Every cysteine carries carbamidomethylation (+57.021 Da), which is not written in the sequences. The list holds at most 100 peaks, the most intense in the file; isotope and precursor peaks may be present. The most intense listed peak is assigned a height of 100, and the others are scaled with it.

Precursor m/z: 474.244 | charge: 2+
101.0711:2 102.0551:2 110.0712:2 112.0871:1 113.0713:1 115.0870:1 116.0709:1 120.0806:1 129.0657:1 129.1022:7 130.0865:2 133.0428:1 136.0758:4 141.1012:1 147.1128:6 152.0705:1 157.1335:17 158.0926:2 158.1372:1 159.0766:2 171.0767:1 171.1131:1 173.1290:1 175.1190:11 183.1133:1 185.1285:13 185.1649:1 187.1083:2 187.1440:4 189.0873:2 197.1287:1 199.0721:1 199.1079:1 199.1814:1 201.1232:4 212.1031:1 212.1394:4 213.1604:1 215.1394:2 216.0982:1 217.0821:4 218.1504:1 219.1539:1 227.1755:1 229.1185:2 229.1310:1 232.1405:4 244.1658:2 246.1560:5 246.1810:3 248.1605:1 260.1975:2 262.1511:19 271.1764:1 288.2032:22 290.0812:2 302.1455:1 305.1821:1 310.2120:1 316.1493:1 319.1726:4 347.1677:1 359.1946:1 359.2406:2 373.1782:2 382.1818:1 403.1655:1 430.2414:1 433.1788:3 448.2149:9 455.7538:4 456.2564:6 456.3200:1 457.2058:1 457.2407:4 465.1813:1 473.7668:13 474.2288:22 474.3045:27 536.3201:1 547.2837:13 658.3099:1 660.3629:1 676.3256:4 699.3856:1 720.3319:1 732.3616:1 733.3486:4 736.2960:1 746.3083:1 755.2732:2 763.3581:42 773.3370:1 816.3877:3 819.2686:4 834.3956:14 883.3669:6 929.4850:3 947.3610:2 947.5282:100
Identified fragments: 102.0551 immonium E; 112.0871 immonium R-NH3; 157.1335 a2; 158.0926 y1-NH3; 158.1372 a2 isotope; 175.1190 y1; 185.1285 b2; 216.0982 y4-NH3^2; 232.1405 y2; 244.1658 a3; 302.1455 y3-NH3; 316.1493 internal-SEV; 319.1726 y3; 373.1782 y7-H2O^2; 382.1818 y7^2; 448.2149 y4; 547.2837 y5; 658.3099 y6-H2O; 676.3256 y6; 763.3581 y7; 816.3877 y8-H2O; 834.3956 y8
Interpretation: LASEVESGR, 0.99
Elemental formula: C38H66N12O16
Calculated monoisotopic mass: 946.4720 Da
Backbone bonds with an ion: 8 of 8
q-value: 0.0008
Residues whose order the peaks leave open: none

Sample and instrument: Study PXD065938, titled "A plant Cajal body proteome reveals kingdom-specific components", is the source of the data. Sample source (organism): Nicotiana benthamiana. Recorded for this sample: material: leaf nuclear fractions and isolated Cajal bodies; extract: fluorescence-activated sorted nuclei and particles, crosslink reversed; method: label-free, Orbitrap Exploris 480, top20 HCD; pooled peak list. Protease for the digest: trypsin. Where isotope peaks gave a fragment's charge, it was converted to its singly charged m/z.